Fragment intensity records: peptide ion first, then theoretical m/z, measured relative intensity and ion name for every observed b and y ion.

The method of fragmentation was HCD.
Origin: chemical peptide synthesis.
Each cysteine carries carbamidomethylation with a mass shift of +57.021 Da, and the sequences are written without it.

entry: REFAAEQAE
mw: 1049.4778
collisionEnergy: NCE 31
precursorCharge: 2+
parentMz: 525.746
mz_values: [148.060,219.098,286.151,288.150,347.156,352.672,416.701,433.219,452.220,504.257,575.294,704.336,832.395,903.432]
intensity_values: [85,68,3,9,5,37,11,7,10,39,100,83,81,29]
assignment: ["y1","y2","b2","b5(2+)","y3","b6(2+)","b7(2+)","b3","b8(2+)","b4","b5","b6","b7","b8"]

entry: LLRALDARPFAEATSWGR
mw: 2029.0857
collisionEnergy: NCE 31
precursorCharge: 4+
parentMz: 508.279
mz_values: [175.119,209.614,227.175,232.140,253.130,303.653,418.220,451.926,455.285,505.252,509.288,577.346,601.980,606.299,612.864,619.332,639.674,674.841,677.385,682.425,712.904,732.355,763.428,806.379,806.944]
intensity_values: [8,1,2,23,3,3,45,1,5,57,2,15,2,29,44,1,5,4,100,41,47,3,9,2,4]
assignment: ["y1","y3(2+)","b2","y2","y4(2+)","y5(2+)","y3","b12(3+)","b8(2+)","y4","b14(3+)","b10(2+)","y16(3+)","y5","b11(2+)","b17(3+)","y17(3+)","y12(2+)","b12(2+)","b6","b13(2+)","y13(2+)","b14(2+)","y7","b15(2+)"]

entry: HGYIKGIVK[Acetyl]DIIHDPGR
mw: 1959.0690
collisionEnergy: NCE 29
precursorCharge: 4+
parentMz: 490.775
mz_values: [165.100,175.119,195.088,291.143,328.679,329.193,347.685,358.151,385.221,397.888,404.227,434.756,444.220,461.741,471.235,497.288,506.293,519.808,544.635,546.793,577.322,581.279,596.328,599.330,608.344,633.864,656.352,681.380,690.406,694.363,745.428,769.436,922.474]
intensity_values: [1,10,11,26,3,100,2,20,12,2,6,2,14,2,20,5,5,4,15,16,28,23,23,6,7,15,5,13,4,6,3,2,2]
assignment: ["y3(2+)","y1","b2","y5(2+)","b6(2+)","y3","y6(2+)","b3","b7(2+)","y10(3+)","y7(2+)","b8(2+)","y4","y8(2+)","b4","y13(3+)","b13(3+)","b9(2+)","b14(3+)","y9(2+)","b10(2+)","y5","y10(2+)","b5","y16(3+)","b11(2+)","b6","y12(2+)","b12(2+)","y6","y13(2+)","b7","y8"]

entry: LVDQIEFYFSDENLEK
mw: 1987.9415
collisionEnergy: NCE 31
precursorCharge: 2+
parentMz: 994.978
mz_values: [147.113,213.160,276.155,328.187,389.239,456.245,503.282,569.329,632.325,698.372,747.352,834.384,845.440,981.452,1008.504,1144.516,1291.584,1420.627,1533.711,1776.796]
intensity_values: [7,62,11,28,10,68,31,22,31,9,22,66,6,100,2,88,74,83,20,4]
assignment: ["y1","b2","y2","b3","y3","b4","y4","b5","y5","b6","y6","y7","b7","y8","b8","y9","y10","y11","y12","y14"]

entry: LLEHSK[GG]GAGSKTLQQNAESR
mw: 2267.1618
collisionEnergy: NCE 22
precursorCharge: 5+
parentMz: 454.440
mz_values: [175.119,227.175,231.619,262.151,391.194,408.223,411.727,440.238,441.905,462.231,475.756,479.600,504.267,522.286,547.783,564.972,576.274,602.987,611.831,626.666,631.328,662.354,704.332,718.896,723.868,782.926,846.955]
intensity_values: [6,13,8,79,100,2,5,4,3,49,15,14,3,36,3,30,27,25,4,7,14,7,4,11,4,22,9]
assignment: ["y1","b2","y4(2+)","y2","y3","b11(3+)","b6(2+)","b7(2+)","b12(3+)","y4","b8(2+)","b13(3+)","b9(2+)","b14(3+)","b10(2+)","b15(3+)","y5","b16(3+)","b11(2+)","b17(3+)","y11(2+)","b12(2+)","y6","b13(2+)","y14(2+)","b14(2+)","b15(2+)"]

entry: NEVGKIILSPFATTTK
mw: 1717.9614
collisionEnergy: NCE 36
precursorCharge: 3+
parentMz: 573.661
mz_values: [147.113,244.093,248.160,343.161,349.208,383.211,400.183,426.727,450.256,521.293,528.278,641.362,668.361,754.446,765.414,852.446,867.530,965.530,1078.614,1191.698]
intensity_values: [13,52,17,25,21,55,6,4,33,50,8,32,56,16,100,45,4,24,18,7]
assignment: ["y1","b2","y2","b3","y3","y7(2+)","b4","y8(2+)","y4","y5","b5","b6","y6","b7","y7","y8","b8","y9","y10","y11"]

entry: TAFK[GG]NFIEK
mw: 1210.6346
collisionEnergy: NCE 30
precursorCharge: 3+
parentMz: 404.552
mz_values: [147.113,173.092,268.658,276.155,281.653,320.160,338.674,389.239,446.748,520.282,536.308,555.801,562.298,650.351,676.341,823.410,892.489]
intensity_values: [94,100,8,87,3,7,2,86,10,32,51,4,8,78,4,3,18]
assignment: ["y1","b2","y4(2+)","y2","b4(2+)","b3","b5(2+)","y3","y6(2+)","y7(2+)","y4","y8(2+)","b4","y5","b5","b6","y6"]

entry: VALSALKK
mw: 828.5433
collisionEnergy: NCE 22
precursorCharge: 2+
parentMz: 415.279
mz_values: [147.113,171.113,275.208,284.197,330.226,365.745,371.229,388.292,442.266,459.329,546.361,555.350,659.445,683.445,730.482]
intensity_values: [7,53,3,8,26,25,2,3,3,8,44,3,100,2,44]
assignment: ["y1","b2","y2","b3","y6(2+)","y7(2+)","b4","y3","b5","y4","y5","b6","y6","b7","y7"]

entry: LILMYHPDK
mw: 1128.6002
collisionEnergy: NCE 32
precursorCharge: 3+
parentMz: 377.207
mz_values: [147.113,227.175,248.629,262.140,330.161,359.193,395.681,452.223,496.251,659.315,790.355,903.439]
intensity_values: [18,15,2,17,2,100,4,2,15,20,24,5]
assignment: ["y1","b2","y4(2+)","y2","y5(2+)","y3","y6(2+)","y7(2+)","y4","y5","y6","y7"]

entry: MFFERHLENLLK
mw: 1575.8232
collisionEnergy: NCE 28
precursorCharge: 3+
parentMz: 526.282
mz_values: [147.113,260.197,279.116,424.697,426.185,433.758,481.239,487.324,511.809,545.761,576.330,602.782,616.366,649.864,659.324,711.328,715.866,723.399,729.451,848.387,866.509]
intensity_values: [12,4,10,3,1,1,2,3,6,3,10,23,5,100,27,1,6,83,3,3,1]
assignment: ["y1","y2","b2","b6(2+)","b3","y7(2+)","b7(2+)","y4","y8(2+)","b8(2+)","y9(2+)","b9(2+)","y5","y10(2+)","b10(2+)","b5","b11(2+)","y11(2+)","y6","b6","y7"]

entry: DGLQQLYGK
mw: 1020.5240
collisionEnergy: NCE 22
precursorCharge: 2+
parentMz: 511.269
mz_values: [147.113,173.056,204.134,286.140,367.198,368.703,414.198,425.245,453.756,480.282,542.257,608.340,655.341,736.399,818.404,849.483,875.426]
intensity_values: [11,11,77,47,61,22,17,35,8,30,12,66,21,100,19,7,3]
assignment: ["y1","b2","y2","b3","y3","y6(2+)","b4","y7(2+)","y8(2+)","y4","b5","y5","b6","y6","b7","y7","b8"]

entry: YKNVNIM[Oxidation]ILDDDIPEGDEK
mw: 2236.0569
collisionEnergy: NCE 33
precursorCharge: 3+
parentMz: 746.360
mz_values: [136.074,147.113,276.155,292.166,337.653,366.706,391.182,440.223,448.204,496.765,505.277,577.246,619.320,674.299,732.404,787.383,879.439,902.410,992.523,1017.437,1132.464,1245.548,1358.632,1450.688]
intensity_values: [10,3,10,5,13,3,1,7,16,2,8,6,5,100,15,13,15,7,13,9,23,7,3,4]
assignment: ["immonium Y","y1","y2","b2","y6(2+)","b6(2+)","y3","b7(2+)","y4","b8(2+)","b4","y5","b5","y6","b6","y7","b7","y8","b8","y9","y10","y11","y12","b12"]

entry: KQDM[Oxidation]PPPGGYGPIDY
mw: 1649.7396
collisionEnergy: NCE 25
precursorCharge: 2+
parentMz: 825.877
mz_values: [182.081,297.108,372.188,410.192,462.716,507.245,519.223,544.247,564.266,572.758,616.276,621.285,677.827,713.329,727.330,735.340,784.351,810.381,841.373,867.403,924.424,938.425,1035.478,1087.488,1132.531,1144.509,1354.646]
intensity_values: [10,33,7,3,3,58,82,3,55,43,20,44,76,17,14,100,7,6,3,19,24,23,32,88,73,98,13]
assignment: ["y1","y2","b3","y3","b9(2+)","y4","b4","b10(2+)","y5","b11(2+)","b5","b12(2+)","b13(2+)","b6","y6","b14(2+)","y7","b7","y8","b8","b9","y9","y10","b10","y11","b11","b13"]

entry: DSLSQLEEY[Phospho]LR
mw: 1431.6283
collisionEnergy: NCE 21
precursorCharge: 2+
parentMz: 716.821
mz_values: [175.119,203.066,288.203,316.150,403.182,515.734,531.241,559.250,615.792,644.325,659.308,660.275,773.368,789.318,902.410,1030.460,1117.493,1145.440,1258.524]
intensity_values: [9,5,12,30,28,9,41,44,49,37,3,38,12,86,100,25,78,4,4]
assignment: ["y1","b2","y2","b3","b4","y7(2+)","b5","y8(2+)","y9(2+)","b6","y10(2+)","y4","b7","y5","b8","y7","y8","b9","b10"]